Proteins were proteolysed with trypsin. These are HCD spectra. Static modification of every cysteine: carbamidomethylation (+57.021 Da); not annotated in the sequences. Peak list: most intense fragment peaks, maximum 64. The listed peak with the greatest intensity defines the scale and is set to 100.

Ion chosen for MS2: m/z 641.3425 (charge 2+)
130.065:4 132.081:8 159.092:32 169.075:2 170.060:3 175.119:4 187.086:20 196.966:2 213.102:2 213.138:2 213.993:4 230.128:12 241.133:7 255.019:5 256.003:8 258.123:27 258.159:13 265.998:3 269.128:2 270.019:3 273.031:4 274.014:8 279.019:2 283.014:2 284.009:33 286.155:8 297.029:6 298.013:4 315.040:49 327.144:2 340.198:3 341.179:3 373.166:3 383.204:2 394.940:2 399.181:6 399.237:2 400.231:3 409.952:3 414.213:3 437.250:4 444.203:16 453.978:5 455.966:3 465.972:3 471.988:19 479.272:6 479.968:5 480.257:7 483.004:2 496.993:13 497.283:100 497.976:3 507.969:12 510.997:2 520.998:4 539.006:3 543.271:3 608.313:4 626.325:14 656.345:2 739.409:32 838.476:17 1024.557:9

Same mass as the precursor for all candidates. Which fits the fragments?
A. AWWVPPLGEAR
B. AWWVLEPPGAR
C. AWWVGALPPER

B, namely AWWVLEPPGAR.

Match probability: 99%
Annotation:
159.092  W immonium
175.119  y_1
230.128  a_2
258.123  b_2
258.159  WV-CO internal
286.155  WV internal
373.166  WW internal
383.204  y_4-NH3
399.237  WVL internal
400.231  y_4
444.203  b_3
480.257  y_5-NH3
497.283  y_5
543.271  b_4
608.313  y_6-H2O
626.325  y_6
739.409  y_7
838.476  y_8
1024.557  y_9